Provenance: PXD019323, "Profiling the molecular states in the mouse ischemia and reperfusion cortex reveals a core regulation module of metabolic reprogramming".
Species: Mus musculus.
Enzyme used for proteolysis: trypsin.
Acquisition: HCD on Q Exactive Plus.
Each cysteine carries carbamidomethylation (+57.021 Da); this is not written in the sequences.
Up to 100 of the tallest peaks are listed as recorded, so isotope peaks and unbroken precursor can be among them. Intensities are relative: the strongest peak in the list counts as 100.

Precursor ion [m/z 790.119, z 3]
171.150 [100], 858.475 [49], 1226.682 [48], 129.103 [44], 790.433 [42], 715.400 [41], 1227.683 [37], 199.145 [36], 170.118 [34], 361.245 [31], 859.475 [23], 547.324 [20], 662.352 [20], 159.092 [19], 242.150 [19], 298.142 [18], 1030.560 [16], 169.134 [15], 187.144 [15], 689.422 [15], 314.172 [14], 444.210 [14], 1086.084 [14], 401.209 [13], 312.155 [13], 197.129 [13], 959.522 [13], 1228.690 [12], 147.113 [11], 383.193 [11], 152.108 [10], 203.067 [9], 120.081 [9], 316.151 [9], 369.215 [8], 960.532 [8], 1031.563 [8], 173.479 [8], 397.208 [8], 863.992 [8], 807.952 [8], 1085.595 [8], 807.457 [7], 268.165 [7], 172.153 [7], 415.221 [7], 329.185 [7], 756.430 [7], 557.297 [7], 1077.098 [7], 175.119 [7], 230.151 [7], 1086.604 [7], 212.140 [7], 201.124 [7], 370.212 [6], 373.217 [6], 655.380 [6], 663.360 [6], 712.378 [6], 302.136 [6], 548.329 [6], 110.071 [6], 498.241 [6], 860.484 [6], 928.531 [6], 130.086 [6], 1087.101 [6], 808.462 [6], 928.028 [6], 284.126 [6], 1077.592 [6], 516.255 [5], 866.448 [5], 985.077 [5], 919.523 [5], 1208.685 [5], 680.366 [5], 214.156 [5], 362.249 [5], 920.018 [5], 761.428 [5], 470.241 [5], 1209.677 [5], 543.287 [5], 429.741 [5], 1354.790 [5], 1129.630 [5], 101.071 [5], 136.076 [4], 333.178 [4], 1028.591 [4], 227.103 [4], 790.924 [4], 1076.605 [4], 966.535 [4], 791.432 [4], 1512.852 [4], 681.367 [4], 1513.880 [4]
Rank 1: VVDSLQLTGTKPVATPVDWK(hib)K
Conf.: 90%
Elemental formula: C108H178N26O33
Calculated monoisotopic mass: 2367.3050 Da
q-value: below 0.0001
Organism: Mus musculus
Measured neutral mass: 2367.335 Da
Order taken from the database: G9-T10
Fragment ions: 171.150: a2 | 858.475: y6 | 1226.682: y10 | 129.103: y1-18 | 1227.683: y10+i | 199.145: b2 | 361.245: y2 | 859.475: y6+i | 547.324: y3 | 662.352: y4 | 159.092: imm W | 242.150: LQ internal | 298.142: DSL-18 internal | 1030.560: y8 | 169.134: PV-28 internal | 314.172: b3 | 444.210: DSLQ internal | 401.209: b4 | 312.155: PVD internal | 197.129: PV internal | 959.522: y7 | 1228.690: y10+2i | 147.113: y1 | 383.193: b4-18 | 203.067: DS internal | 316.151: DSL internal | 369.215: PVAT internal | 960.532: y7+i | 1031.563: y8+i | 863.992: y15(2+) | 807.952: y14(2+)+i | 1085.595: y19(2+) | 807.457: y14(2+) | 268.165: PVA internal | 172.153: a2+i | 415.221: VDSL internal | 329.185: SLQ internal | 1077.098: y19-17(2+) | 230.151: TK internal | 212.140: TK-18 internal | 201.124: SL internal | 663.360: y4+i | 302.136: VDS internal | 548.329: y3+i | 498.241: PVDW internal | 860.484: y6+2i | 928.531: y16(2+)+i | 130.086: y1-17 | 928.028: y16(2+) | 284.126: VDS-18 internal | 1077.592: y19-17(2+)+i | 919.523: y16-17(2+) | 1208.685: y10-18 | 214.156: LQ-28 internal | 362.249: y2+i | 920.018: y16-17(2+)+i | 761.428: y5 | 1209.677: y10-18+i | 429.741: y6(2+) | 1354.790: y11 | 1129.630: y9 | 101.071: imm Q | 1076.605: y19-18(2+) | 1512.852: y13